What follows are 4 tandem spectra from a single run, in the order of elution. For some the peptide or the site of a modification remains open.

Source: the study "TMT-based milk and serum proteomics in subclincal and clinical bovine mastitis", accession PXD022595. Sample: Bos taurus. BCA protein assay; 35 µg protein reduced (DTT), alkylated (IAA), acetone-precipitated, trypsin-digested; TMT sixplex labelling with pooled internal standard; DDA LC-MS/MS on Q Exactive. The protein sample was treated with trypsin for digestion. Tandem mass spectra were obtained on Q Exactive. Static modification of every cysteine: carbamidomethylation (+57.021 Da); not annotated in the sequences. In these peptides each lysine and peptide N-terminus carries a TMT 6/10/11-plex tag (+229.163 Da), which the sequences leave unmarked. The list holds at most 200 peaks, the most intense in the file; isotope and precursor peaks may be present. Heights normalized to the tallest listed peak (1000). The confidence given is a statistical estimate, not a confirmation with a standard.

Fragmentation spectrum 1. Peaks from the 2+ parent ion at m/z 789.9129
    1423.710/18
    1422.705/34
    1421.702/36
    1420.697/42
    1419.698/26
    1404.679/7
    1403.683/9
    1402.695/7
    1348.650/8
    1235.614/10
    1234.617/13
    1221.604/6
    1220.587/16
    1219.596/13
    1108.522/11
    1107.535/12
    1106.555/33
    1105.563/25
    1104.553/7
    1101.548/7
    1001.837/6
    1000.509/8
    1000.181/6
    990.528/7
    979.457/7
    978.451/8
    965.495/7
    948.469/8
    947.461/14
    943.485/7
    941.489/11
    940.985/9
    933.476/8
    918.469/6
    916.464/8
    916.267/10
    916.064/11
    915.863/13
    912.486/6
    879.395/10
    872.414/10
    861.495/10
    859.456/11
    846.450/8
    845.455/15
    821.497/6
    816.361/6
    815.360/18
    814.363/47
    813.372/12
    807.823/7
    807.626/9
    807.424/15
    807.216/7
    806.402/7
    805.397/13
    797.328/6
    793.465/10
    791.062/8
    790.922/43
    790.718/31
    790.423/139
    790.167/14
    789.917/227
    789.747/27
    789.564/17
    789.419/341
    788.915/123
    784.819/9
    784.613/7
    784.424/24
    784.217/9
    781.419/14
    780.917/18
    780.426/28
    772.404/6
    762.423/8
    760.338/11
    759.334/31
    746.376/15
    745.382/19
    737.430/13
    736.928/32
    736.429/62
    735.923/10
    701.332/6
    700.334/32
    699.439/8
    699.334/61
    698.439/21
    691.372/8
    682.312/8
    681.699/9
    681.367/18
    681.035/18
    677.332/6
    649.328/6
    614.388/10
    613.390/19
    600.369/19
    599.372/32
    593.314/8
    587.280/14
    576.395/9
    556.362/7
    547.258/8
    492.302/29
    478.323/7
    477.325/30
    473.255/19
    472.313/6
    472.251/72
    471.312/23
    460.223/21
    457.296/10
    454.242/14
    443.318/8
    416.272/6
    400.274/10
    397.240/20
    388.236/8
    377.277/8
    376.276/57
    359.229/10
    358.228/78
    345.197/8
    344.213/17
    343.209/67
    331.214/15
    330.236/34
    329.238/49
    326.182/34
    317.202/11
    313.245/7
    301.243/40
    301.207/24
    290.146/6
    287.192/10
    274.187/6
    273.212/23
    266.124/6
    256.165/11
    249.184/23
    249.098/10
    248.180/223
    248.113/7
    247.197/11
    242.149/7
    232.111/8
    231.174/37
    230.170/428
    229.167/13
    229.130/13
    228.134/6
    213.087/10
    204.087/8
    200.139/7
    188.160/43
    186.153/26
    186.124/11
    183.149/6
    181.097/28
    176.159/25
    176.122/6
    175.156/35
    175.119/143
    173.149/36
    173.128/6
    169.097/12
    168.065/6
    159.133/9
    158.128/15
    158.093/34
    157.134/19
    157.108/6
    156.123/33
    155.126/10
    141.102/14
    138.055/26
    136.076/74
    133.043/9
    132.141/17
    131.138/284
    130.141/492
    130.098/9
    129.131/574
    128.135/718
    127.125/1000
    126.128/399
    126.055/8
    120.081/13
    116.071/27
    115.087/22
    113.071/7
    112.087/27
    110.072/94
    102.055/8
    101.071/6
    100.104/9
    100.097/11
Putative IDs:
1. QIQVYEDEPAR selected as M+2: 99%
PTMs: only the fixed ones
Bond coverage: 9 of 10
Organism: Bos taurus
Assignments: {"175.119": "y1", "343.209": "y3", "472.251": "y4", "587.280": "y5", "978.451": "y8", "1219.596": "y10", "358.228": "b1", "471.312": "b2", "599.372": "b3", "698.439": "b4", "861.495": "b5", "1105.563": "b7", "1234.617": "b8", "1402.695": "b10", "157.108": "y1-H2O", "158.093": "y1-NH3", "229.130": "y2-NH3", "326.182": "y3-NH3", "454.242": "y4-H2O", "330.236": "a1", "443.318": "a2", "788.915": "parent++", "101.071": "immonium Q", "102.055": "immonium E", "112.087": "immonium R-NH3", "136.076": "immonium Y", "230.170": "cleaved tag", "126.128": "reporter ion", "127.125": "reporter ion", "128.135": "reporter ion", "129.131": "reporter ion", "130.141": "reporter ion", "131.138": "reporter ion", "132.141": "reporter ion 13C", "176.122": "y1 13C", "231.174": "cleaved tag 13C", "344.213": "y3 13C", "359.229": "b1 13C", "472.313": "b2 13C", "473.255": "y4 13C", "699.439": "b4 13C", "789.419": "parent++ 13C", "789.917": "parent++ 13C2", "790.423": "parent++ 13C3", "979.457": "y8 13C", "1235.614": "b8 13C"}

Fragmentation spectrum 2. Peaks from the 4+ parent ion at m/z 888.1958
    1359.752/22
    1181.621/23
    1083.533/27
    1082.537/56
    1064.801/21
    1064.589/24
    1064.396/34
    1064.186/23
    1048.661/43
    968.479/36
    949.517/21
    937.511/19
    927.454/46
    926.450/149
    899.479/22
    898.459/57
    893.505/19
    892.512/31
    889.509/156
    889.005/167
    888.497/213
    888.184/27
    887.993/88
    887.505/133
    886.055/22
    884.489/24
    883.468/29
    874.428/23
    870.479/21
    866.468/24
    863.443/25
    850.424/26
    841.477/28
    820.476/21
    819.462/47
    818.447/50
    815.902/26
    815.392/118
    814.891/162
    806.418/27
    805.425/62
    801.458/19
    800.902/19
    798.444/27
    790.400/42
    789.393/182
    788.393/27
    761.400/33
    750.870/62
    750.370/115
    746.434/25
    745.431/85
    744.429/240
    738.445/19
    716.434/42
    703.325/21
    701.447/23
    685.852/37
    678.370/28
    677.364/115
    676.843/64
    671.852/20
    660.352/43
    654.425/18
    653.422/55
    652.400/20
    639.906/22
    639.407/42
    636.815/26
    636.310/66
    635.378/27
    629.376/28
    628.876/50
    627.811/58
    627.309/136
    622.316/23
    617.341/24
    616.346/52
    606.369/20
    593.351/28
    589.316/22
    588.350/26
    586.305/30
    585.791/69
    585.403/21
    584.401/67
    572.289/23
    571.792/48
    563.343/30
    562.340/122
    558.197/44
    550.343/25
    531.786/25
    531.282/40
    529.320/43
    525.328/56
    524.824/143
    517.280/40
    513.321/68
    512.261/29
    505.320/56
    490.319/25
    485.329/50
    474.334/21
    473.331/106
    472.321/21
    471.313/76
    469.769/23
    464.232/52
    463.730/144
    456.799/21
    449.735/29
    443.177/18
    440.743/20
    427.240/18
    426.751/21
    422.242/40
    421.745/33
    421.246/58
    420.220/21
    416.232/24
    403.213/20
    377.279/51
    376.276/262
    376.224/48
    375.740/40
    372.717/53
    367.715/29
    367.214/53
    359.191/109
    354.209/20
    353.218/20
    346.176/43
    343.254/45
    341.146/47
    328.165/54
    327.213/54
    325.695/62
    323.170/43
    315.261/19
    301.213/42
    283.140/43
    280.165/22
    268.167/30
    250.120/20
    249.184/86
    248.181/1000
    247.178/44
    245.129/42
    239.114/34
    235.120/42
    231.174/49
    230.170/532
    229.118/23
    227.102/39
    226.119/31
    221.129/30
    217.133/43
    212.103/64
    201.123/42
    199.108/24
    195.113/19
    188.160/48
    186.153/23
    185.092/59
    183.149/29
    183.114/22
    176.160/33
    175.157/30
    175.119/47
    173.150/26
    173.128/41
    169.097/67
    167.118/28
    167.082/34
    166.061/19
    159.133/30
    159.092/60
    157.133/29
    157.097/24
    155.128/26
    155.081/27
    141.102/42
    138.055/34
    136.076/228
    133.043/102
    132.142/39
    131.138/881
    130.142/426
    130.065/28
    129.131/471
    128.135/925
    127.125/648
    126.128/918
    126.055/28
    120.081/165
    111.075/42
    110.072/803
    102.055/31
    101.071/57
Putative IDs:
1. IQLCPPPPQVPNACDM[Oxidation]TTTVNYQDGEK selected as M+2: 65%
2. IQLCPP[Oxidation]PPQVPNACDMTTTVNYQDGEK selected as M+2: 5%
3. IQLCPPP[Oxidation]PQVPNACDMTTTVNYQDGEK selected as M+2: 5%
Positional isomers that this scan does not fully resolve.
Assignments for the leading candidate: {"376.276": "y1", "505.320": "y2", "562.340": "y3", "677.364": "y4", "805.425": "y5", "403.213": "y5++", "968.479": "y6", "1082.537": "y7", "343.254": "b1", "471.313": "b2", "584.401": "b3", "744.429": "b4", "841.477": "b5", "1359.752": "b10", "788.393": "y5-NH3", "315.261": "a1", "716.434": "a4", "101.071": "immonium Q", "102.055": "immonium E", "133.043": "immonium C(cam)", "136.076": "immonium Y", "230.170": "cleaved tag", "126.128": "reporter ion", "127.125": "reporter ion", "128.135": "reporter ion", "129.131": "reporter ion", "130.142": "reporter ion", "131.138": "reporter ion", "132.142": "reporter ion 13C", "231.174": "cleaved tag 13C", "377.279": "y1 13C", "563.343": "y3 13C", "585.403": "b3 13C", "678.370": "y4 13C", "745.431": "b4 13C", "746.434": "b4 13C2", "789.393": "y5-NH3 13C", "790.400": "y5-NH3 13C2", "1083.533": "y7 13C"}

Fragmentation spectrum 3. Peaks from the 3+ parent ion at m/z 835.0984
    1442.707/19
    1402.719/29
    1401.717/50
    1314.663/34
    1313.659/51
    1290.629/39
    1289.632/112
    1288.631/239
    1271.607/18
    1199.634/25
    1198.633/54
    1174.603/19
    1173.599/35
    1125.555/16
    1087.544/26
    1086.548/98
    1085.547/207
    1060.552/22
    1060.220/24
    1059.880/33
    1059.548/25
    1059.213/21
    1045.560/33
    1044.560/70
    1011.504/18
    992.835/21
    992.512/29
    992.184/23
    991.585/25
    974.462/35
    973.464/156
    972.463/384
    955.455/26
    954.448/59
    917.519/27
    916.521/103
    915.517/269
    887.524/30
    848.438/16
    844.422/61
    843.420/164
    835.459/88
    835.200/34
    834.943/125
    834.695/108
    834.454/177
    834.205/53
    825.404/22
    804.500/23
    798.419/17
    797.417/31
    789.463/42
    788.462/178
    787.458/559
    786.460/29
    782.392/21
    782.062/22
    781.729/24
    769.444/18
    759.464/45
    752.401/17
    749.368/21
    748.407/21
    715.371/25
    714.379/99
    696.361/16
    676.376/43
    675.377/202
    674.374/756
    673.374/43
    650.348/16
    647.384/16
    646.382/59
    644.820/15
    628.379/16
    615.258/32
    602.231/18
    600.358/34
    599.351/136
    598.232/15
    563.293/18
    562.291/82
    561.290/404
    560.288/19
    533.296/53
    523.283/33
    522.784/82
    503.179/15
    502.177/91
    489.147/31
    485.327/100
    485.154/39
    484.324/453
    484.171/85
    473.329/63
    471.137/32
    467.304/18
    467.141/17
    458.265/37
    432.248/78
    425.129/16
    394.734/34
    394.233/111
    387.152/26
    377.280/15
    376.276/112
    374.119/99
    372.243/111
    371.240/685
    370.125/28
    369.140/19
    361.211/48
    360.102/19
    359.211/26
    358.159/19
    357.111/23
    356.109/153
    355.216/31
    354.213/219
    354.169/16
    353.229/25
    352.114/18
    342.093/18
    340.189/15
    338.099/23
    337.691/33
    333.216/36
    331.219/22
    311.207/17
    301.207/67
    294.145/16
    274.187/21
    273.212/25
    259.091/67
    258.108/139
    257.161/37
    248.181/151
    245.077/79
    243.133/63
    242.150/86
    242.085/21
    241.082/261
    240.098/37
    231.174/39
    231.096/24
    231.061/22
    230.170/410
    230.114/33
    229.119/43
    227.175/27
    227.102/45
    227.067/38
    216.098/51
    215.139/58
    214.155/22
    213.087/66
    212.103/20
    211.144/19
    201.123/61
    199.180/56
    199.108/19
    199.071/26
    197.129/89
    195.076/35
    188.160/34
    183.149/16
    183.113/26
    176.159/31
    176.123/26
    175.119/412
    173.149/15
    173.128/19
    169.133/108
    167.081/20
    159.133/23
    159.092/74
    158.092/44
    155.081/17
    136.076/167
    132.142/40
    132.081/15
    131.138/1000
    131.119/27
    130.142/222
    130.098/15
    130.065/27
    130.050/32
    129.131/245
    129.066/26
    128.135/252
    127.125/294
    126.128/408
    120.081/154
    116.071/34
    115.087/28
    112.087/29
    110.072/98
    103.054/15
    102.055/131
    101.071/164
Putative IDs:
1. AM[Oxidation]ELLQEEDLIEEDDIPVR selected as M+1: 85%
PTMs: oxidation on M2
Bond coverage: 13 of 18
Assignments: {"175.119": "y1", "274.187": "y2", "371.240": "y3", "484.324": "y4", "599.351": "y5", "714.379": "y6", "843.420": "y7", "972.463": "y8", "1085.547": "y9", "1198.633": "y10", "1313.659": "y11", "1442.707": "y12", "301.207": "b1", "158.092": "y1-NH3", "257.161": "y2-NH3", "353.229": "y3-H2O", "354.213": "y3-NH3", "696.361": "y6-H2O", "825.404": "y7-H2O", "954.448": "y8-H2O", "273.212": "a1", "342.093": "internal-EDD-H2O", "356.109": "internal-EED-H2O", "358.159": "internal-EDL", "360.102": "internal-EDD", "369.140": "internal-QEE-H2O", "374.119": "internal-EED", "387.152": "internal-QEE", "489.147": "internal-EEDD", "502.177": "internal-QEED", "101.071": "immonium Q", "102.055": "immonium E", "112.087": "immonium R-NH3", "230.170": "cleaved tag", "126.128": "reporter ion", "127.125": "reporter ion", "128.135": "reporter ion", "129.131": "reporter ion", "130.142": "reporter ion", "131.138": "reporter ion", "132.142": "reporter ion 13C", "176.123": "y1 13C", "231.174": "cleaved tag 13C", "355.216": "y3-NH3 13C", "357.111": "internal-EED-H2O 13C", "372.243": "y3 13C", "485.327": "y4 13C", "503.179": "internal-QEED 13C", "600.358": "y5 13C", "844.422": "y7 13C", "955.455": "y8-H2O 13C", "973.464": "y8 13C", "974.462": "y8 13C2", "1086.548": "y9 13C", "1087.544": "y9 13C2", "1199.634": "y10 13C", "1314.663": "y11 13C"}

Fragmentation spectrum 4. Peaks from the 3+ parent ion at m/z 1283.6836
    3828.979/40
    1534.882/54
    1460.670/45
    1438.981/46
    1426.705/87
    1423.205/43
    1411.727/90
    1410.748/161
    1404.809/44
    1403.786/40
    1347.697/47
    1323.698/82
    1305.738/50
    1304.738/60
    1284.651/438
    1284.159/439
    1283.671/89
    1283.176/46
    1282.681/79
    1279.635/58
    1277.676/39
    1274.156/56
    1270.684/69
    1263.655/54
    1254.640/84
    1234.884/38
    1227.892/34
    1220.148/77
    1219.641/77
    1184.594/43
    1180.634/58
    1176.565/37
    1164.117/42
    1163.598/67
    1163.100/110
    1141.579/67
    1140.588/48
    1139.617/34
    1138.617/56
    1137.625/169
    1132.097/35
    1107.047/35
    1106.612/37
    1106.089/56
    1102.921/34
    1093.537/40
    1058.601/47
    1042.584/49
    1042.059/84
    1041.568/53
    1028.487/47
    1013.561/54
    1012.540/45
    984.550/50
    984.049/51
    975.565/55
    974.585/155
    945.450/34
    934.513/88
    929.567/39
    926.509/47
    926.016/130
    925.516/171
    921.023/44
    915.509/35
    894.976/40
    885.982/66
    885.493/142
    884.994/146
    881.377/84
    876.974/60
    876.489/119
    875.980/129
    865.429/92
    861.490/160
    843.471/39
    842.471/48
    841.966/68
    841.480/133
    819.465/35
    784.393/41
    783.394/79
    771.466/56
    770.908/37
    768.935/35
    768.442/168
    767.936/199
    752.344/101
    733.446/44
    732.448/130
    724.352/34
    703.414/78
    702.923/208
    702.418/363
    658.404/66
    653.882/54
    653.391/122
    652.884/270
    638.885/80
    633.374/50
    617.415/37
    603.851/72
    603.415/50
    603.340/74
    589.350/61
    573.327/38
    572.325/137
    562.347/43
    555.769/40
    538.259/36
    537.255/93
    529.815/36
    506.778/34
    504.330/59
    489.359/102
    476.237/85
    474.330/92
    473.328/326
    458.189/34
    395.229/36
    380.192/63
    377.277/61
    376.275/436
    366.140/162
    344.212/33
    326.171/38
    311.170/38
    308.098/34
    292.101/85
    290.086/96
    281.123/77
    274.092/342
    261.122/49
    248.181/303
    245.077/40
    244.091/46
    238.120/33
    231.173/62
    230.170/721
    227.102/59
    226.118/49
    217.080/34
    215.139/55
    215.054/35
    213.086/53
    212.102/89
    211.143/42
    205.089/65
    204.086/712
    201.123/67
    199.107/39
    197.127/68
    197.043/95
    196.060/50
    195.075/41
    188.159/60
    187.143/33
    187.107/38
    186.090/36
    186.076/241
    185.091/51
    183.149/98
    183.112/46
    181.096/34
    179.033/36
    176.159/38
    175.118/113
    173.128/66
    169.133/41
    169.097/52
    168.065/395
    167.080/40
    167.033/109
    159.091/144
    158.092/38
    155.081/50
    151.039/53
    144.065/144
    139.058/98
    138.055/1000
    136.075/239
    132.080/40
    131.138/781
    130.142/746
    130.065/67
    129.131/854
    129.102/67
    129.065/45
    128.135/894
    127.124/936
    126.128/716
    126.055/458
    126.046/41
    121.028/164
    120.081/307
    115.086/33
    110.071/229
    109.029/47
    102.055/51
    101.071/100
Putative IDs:
1. NIDKEFVVMFSVVDENLSWYLEENIK selected as M+1: 85%
2. NIDKEFVVMFSVVDEN[Deamidated]LSWYLEENIK: 15%
The extra dalton could be deamidation or an isotope peak.
PTMs: only the fixed ones
Bond coverage: 23 of 25
Organism: Bos taurus
Assignments for the leading candidate: {"376.275": "y1", "489.359": "y2", "732.448": "y4", "861.490": "y5", "974.585": "y6", "1137.625": "y7", "1323.698": "y8", "1410.748": "y9", "344.212": "b1", "572.325": "b3", "929.567": "b4", "529.815": "b5++", "603.340": "b6++", "1304.738": "b7", "652.884": "b7++", "702.418": "b8++", "1534.882": "b9", "767.936": "b9++", "841.480": "b10++", "884.994": "b11++", "934.513": "b12++", "984.049": "b13++", "1041.568": "b14++", "1106.089": "b15++", "1163.100": "b16++", "1219.641": "b17++", "1263.655": "y19-H2O++", "875.980": "b11-H2O++", "925.516": "b12-H2O++", "1254.640": "b18-NH3++", "1347.697": "b19-NH3++", "1277.676": "parent-NH3+++", "458.189": "internal-VDEN", "733.446": "internal-KEFV", "102.055": "immonium E", "120.081": "immonium F", "136.075": "immonium Y", "159.091": "immonium W", "230.170": "cleaved tag", "126.128": "reporter ion", "127.124": "reporter ion", "128.135": "reporter ion", "129.131": "reporter ion", "130.142": "reporter ion", "131.138": "reporter ion", "231.173": "cleaved tag 13C", "377.277": "y1 13C", "573.327": "b3 13C", "653.391": "b7++ 13C", "702.923": "b8++ 13C", "768.442": "b9++ 13C", "876.489": "b11-H2O++ 13C", "885.493": "b11++ 13C", "926.016": "b12-H2O++ 13C", "926.509": "b12-H2O++ 13C2", "984.550": "b13++ 13C", "1163.598": "b16++ 13C", "1220.148": "b17++ 13C", "1305.738": "b7 13C"}